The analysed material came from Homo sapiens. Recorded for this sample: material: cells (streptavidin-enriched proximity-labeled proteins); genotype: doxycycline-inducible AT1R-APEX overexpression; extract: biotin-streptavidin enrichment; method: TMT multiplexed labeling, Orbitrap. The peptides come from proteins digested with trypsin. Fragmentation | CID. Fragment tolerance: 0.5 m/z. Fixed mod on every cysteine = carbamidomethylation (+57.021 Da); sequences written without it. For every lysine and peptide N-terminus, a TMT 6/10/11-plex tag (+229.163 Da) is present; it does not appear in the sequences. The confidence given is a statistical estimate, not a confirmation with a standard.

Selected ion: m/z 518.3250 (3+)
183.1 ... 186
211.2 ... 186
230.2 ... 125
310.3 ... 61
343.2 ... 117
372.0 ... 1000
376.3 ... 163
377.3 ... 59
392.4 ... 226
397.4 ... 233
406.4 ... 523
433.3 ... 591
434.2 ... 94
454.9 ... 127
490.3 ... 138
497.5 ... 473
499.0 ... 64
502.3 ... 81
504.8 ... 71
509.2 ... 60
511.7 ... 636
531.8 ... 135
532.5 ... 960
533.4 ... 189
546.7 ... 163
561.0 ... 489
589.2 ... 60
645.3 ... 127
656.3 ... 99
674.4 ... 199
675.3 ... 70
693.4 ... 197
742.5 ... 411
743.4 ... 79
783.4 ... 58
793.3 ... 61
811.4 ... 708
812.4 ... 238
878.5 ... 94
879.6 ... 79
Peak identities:
- y1 +K, 376.3
- y2 +G, 433.3
- y4 +IV, 645.3
- y5 +P, 742.5
- y5 2+, 372.0
- b2 +FL, 490.3
- b4 +PS, 674.4
- b5 +H, 811.4
- b5 2+, 406.4
- b6 2+ +P, 454.9
- b7 2+ +I, 511.7
- b8 2+ +V, 561.0
- b4-H2O, 656.3
- b5-H2O 2+, 397.4
- b7-H2O 2+, 502.3
- y8 2+ or y3, 532.5
- y2 isotope, 434.2
- b4 isotope, 675.3
- y5 isotope, 743.4
- b5 isotope, 812.4
Interpretation: FLPSHPIVGK
Estimated confidence: 0.99
Lower-ranked matches: none
Theoretical neutral mass: 1551.9543 Da; Error: -0.7 ppm; Cleavages seen: 7 of 9; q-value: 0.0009; Protein: Serine/threonine-protein kinase Nek4 (NEK4, P51957); Residues: 567-576; Organism: Homo sapiens; Precursor neutral mass: 1551.953 Da; Order not shown by the fragments: F1-L2, P3-S4